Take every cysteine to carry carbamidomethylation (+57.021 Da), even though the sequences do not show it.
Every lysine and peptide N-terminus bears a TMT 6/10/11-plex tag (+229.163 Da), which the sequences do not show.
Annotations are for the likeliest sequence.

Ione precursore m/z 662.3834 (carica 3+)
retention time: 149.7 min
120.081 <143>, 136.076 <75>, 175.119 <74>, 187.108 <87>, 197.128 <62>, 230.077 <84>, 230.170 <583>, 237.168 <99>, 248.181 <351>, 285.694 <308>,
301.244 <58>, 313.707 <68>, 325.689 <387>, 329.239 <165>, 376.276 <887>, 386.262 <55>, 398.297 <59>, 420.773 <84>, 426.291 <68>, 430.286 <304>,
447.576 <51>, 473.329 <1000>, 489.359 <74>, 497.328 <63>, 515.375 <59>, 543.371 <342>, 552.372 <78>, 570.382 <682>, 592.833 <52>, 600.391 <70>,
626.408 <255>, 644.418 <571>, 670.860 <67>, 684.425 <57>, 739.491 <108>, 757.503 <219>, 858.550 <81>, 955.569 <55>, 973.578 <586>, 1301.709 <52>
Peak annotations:
y1: 376.276
y2: 473.329
y2^2: 237.168
y3: 570.382
y3^2: 285.694
y4: 684.425
b1: 329.239
b2: 430.286
b3: 543.371
b4: 644.418
b5: 757.503
b6: 858.550
b7: 973.578
b10: 1301.709
y3-18: 552.372
b4-18: 626.408
b5-18: 739.491
b7-18: 955.569
a1: 301.244
a3: 515.375
internal ND: 230.077
whole tag: 230.170
Proposed sequence: VTITLTDVNDNPPK (confidence 99%)
Modified residues: only the fixed ones | Monoisotopic mass: 1984.1247 Da | Precursor error: +1.9 ppm | Bonds covered: 11 of 13 | Taxon: Homo sapiens | Measured neutral mass: 1984.128 Da | Residues whose order the peaks leave open: V8-D10

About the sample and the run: Sampled organism(s): Homo sapiens. Sample conditions: material: lung tissue; clinical group: never-smoker lung adenocarcinoma without EGFR or ALK alteration; extract: tryptic peptides, high-pH reversed-phase fraction, global proteome; fraction: 24. Digestion: trypsin. Tandem mass spectra were obtained on Q Exactive by means of HCD fragmentation.